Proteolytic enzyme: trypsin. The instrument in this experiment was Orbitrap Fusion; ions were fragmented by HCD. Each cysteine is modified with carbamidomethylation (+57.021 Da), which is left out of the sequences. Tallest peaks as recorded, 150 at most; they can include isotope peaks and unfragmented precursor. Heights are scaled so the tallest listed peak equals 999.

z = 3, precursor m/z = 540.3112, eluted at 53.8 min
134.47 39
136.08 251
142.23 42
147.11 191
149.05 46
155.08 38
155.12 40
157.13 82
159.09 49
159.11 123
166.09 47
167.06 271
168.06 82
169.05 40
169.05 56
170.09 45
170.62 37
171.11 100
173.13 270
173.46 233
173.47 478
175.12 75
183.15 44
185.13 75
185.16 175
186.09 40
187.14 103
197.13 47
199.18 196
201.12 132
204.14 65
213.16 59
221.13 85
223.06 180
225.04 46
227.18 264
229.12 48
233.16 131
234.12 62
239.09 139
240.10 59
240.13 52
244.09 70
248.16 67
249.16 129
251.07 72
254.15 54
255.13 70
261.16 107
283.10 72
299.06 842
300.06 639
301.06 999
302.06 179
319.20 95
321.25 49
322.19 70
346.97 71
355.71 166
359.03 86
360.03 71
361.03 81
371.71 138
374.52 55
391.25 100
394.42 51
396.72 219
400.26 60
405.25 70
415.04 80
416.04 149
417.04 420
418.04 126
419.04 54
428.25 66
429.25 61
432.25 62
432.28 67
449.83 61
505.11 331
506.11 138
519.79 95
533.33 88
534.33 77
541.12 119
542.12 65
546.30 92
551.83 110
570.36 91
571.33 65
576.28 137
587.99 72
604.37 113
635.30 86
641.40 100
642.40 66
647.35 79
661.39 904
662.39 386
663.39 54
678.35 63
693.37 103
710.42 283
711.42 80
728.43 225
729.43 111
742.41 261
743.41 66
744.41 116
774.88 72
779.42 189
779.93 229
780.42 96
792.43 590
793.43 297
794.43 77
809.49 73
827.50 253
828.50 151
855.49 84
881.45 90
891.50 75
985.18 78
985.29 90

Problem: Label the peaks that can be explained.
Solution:
  147.11 y1 +K
  248.16 y2 +T
  319.20 y3 +A
  432.28 y4 +L
  533.33 y5 +T
  604.37 y6 +A
  661.39 y7 +G
  792.43 y8 +M
  396.72 y8++
  891.50 y9 +V
  570.36 b6
  641.40 b7 +A
  728.43 b8 +S
  827.50 b9 +V
  322.19 y7-H2O++
  744.41 y16-H2O++
  710.42 b8-H2O
  355.71 b8-H2O++
  809.49 b9-H2O
  405.25 b9-H2O++
  642.40 b7 iso1
  662.39 y7 iso1
  711.42 b8-H2O iso1
  729.43 b8 iso1
  793.43 y8 iso1
  794.43 y8 iso2
  828.50 b9 iso1

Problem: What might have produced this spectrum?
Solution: LKGASLASVMGATLATK [0.99]

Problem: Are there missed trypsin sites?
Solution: The enzyme failed to cut after K2, giving a count of 1.